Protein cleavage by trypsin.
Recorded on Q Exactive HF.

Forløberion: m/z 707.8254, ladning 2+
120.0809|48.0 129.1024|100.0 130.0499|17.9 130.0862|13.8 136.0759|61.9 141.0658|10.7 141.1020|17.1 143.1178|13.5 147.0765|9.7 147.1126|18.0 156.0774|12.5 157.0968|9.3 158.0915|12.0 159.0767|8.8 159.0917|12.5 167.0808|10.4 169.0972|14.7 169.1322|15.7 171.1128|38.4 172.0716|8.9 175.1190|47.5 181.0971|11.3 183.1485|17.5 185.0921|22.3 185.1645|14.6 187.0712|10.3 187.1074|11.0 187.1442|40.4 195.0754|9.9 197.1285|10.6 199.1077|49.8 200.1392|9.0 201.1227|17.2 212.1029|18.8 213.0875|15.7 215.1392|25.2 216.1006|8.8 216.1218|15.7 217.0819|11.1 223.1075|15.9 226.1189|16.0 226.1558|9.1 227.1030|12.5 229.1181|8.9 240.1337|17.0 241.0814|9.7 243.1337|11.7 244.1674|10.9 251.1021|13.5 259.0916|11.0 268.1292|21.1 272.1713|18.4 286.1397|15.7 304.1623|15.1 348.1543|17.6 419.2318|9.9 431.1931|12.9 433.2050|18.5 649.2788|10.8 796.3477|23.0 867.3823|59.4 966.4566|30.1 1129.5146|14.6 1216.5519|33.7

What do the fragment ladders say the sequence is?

The precursor, m/z 707.8254 with charge state 2+, has neutral mass 1413.636 Da.

y-ion series, C-terminus onward, starting at 19.018 (water plus a proton):
y1 175.1190: +156.1012 = R
y2 304.1623: +129.0433 = E
y3 433.2050: +129.0427 = E
y5 649.2788: +216.0738 = maybe C + L/I, or D + T, or E + S; order not shown
y6 796.3477: +147.0689 = F
y7 867.3823: +71.0346 = A
y8 966.4566: +99.0743 = V
y9 1129.5146: +163.0580 = Y
y10 1216.5519: +87.0373 = S
From the final y ion to the full peptide (MH+): 198.09 = maybe P + T; order not shown

The b-ion series, read from the N-terminus, with a start of 1.007 (one proton):
b2 199.1077: +198.1004 = maybe P + T; order not shown
b3 286.1397: +87.0320 = S

Together the steps give <198.1004>SYVAF<216.0738>EER, with each open stretch written as its mass.

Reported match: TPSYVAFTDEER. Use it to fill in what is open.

198.1004 = TP (calculated 198.100)
216.0738 = TD (calculated 216.075)
Whole peptide: calculated 1413.641 Da, measured 1413.636.

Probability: 0.99
Marked peaks:
- 136.0759: imm Y
- 867.3823: y7
- 199.1077: b2
- 120.0809: imm F
- 175.1190: y1
- 171.1128: a2
- 1216.5519: y10
- 966.4566: y8
- 796.3477: y6
- 185.0921: int. PS
- 268.1292: b3-18
- 433.2050: y3
- 348.1543: int. PSY
- 223.1075: int. SY-28
- 286.1397: b3
- 304.1623: y2
- 1129.5146: y9
- 251.1021: int. SY
- 431.1931: b4-18
- 158.0915: y1-17
- 181.0971: b2-18
- 217.0819: int. TD
- 259.0916: int. EE
- 649.2788: y5
- 167.0808: int. PS-18
- 419.2318: int. VAFT
- 241.0814: int. EE-18
- 157.0968: int. PS-28